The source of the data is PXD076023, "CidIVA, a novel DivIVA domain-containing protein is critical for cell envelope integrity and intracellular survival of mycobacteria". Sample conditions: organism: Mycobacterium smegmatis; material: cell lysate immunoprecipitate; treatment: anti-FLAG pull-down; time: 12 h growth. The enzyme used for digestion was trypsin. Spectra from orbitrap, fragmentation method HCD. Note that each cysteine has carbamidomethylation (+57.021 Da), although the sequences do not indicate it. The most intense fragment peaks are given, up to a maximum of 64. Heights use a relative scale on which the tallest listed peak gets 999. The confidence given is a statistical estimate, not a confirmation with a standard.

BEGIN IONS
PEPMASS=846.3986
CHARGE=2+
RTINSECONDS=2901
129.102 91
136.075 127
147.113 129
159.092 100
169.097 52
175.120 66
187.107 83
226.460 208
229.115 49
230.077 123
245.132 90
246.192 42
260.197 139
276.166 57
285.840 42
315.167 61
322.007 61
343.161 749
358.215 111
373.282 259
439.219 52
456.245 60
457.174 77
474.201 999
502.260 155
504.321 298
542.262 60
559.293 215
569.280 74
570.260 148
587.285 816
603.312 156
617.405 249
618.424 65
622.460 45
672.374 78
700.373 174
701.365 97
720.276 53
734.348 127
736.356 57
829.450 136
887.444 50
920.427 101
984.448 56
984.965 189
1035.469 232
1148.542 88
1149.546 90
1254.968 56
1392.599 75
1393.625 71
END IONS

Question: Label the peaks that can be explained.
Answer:
- 159.09: immonium W
- 169.10: b2-H2O
- 175.12: y1
- 187.11: b2
- 276.17: y2
- 502.26: y4
- 603.31: y5
- 734.35: y6
- 920.43: y7
- 1035.47: y8
- 1148.54: y9
- 1149.55: y9 isotope
- 1392.60: y11

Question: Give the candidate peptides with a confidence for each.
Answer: VSIDELDWMTPETR - 0.99

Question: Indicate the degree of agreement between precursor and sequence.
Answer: Error -2.7 ppm vs. calculated m/z 846.4009.

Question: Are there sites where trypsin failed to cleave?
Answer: Zero missed sites.

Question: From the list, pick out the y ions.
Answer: y1, y2, y4, y5, y6, y7, y8, y9 and y11.

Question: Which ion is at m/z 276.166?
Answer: At m/z 276.166: y2, corresponding to the last 2 residues (TR), charge 1+.